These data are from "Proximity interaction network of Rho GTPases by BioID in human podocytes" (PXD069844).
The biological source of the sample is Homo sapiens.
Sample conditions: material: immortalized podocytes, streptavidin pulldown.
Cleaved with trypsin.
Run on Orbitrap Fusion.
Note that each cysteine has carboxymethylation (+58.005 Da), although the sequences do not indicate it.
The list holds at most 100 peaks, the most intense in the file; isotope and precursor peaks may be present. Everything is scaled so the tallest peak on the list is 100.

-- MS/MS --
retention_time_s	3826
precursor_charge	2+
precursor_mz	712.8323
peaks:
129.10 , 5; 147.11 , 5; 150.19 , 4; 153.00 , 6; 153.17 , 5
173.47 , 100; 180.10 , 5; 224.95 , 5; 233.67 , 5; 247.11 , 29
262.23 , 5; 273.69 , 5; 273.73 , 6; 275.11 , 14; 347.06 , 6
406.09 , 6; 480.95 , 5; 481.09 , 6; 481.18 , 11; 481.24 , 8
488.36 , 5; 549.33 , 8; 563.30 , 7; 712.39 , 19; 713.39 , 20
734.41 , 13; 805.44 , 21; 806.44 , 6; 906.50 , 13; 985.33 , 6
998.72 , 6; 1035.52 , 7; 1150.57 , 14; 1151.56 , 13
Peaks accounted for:
y1+: 147.11
y5+: 549.33
y7+: 734.41
y8+: 805.44
y9+: 906.50
y10+: 1035.52
y11+: 1150.57
b2+: 275.11
y1-H2O+: 129.10
a2+: 247.11
int(CDE): 406.09
y11+ M+1: 1151.56
Best candidate: ICDETANATSTLK
Chance of being right: 0.99
Other candidates: none close
Formula: C57H97N15O25S; Backbone bonds with an ion: 7 of 12; Source protein: Transcription termination factor 1 (TTF1, Q15361); Protein positions: 72-84; Measured neutral mass: 1423.650 Da; Residues whose order the peaks leave open: I1-C2, N7-A8, T9-L12